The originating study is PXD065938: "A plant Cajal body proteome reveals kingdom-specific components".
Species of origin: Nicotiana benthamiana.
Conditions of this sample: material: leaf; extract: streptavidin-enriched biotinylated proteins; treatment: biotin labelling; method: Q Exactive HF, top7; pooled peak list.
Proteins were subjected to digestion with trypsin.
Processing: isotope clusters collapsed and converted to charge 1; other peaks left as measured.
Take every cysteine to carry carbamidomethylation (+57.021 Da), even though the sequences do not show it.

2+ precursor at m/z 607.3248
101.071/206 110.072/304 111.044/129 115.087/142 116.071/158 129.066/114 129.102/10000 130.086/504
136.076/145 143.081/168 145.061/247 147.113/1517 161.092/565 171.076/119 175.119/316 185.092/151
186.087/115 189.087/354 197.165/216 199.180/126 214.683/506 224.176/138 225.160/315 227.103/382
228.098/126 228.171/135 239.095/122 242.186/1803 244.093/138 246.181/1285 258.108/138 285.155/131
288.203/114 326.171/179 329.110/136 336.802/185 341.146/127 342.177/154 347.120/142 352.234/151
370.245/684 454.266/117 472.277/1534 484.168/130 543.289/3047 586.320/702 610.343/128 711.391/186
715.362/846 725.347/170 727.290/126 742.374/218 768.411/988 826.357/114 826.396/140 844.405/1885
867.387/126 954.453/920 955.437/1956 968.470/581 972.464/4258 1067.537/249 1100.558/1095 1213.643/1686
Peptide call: LKQEENPEVK
Assignment confidence: 0.99
PTMs: none | Precursor error: +0.0 ppm | Matched intensity: 78% | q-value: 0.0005 | Measured neutral mass: 1212.635 Da
Peak annotations:
y1	147.113
y2	246.181
y4	472.277
y5	586.320
y6	715.362
y7	844.405
y8	972.464
y9	1100.558
b2	242.186
b3	370.245
b6	742.374
b8	968.470
b9	1067.537
y1-H2O	129.102
y1-NH3	130.086
y2-H2O	228.171
y4-H2O	454.266
y7-H2O	826.396
y8-H2O	954.453
y8-NH3	955.437
b2-H2O	224.176
b2-NH3	225.160
b3-H2O	352.234
b6-NH3	725.347
prec	1213.643
internal PE	227.103
internal EN	244.093
internal QE	258.108
internal PEV	326.171
internal ENP	341.146
immonium Q	101.071